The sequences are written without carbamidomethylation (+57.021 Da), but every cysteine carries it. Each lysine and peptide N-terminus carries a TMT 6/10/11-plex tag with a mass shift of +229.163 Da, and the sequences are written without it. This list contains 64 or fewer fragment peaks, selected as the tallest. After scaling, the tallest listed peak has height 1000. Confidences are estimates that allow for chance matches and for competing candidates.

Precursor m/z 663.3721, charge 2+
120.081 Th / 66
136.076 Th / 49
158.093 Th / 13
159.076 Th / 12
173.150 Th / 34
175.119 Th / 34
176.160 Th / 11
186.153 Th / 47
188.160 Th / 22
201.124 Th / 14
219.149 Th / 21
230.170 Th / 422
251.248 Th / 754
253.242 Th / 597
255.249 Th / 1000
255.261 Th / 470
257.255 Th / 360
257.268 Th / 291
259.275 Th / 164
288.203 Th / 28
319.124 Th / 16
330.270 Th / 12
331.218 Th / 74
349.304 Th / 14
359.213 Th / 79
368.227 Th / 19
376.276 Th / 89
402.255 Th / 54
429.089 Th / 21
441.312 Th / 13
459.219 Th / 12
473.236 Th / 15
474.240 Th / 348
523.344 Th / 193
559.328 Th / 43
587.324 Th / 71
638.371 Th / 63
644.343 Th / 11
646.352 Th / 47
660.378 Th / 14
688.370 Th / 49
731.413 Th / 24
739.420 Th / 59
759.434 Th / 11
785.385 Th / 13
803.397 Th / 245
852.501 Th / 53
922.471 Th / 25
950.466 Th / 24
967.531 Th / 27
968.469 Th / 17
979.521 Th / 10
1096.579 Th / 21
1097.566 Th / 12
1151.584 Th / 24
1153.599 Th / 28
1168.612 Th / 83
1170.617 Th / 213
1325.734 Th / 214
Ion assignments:
m/z 376.276: y1
m/z 523.344: y2
m/z 638.371: y3
m/z 739.420: y4
m/z 852.501: y5
m/z 967.531: y6
m/z 359.213: b1
m/z 474.240: b2
m/z 587.324: b3
m/z 688.370: b4
m/z 803.397: b5
m/z 950.466: b6
m/z 785.385: b5-H2O
m/z 331.218: a1
m/z 559.328: a3
m/z 660.378: a4
m/z 922.471: a6
m/z 1325.734: p
m/z 120.081: F immonium
m/z 230.170: intact tag
Leading candidate: EDLTDFK (almost certain)
Formula: C54[13C]8H98N10[15N]2O19
Theoretical neutral mass: 1324.7280 Da
Error: +1.2 ppm
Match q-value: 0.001
Protein match: Phenazine biosynthesis like protein domain containing (A0A3Q2CSM0)
Measured neutral mass: 1324.730 Da
Stretches of unproven order: none

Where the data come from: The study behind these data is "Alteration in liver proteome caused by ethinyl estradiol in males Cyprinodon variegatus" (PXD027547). Sample: Cyprinodon variegatus. Experimental condition: run type: fraction series; material: liver; sex: male; TMT mix: 5 ethinyl estradiol 100 ng/L pools and 5 solvent control (DMSO) pools; time: 7 days exposure. Proteins were digested with trypsin. The measurements were made on LTQ Orbitrap Elite.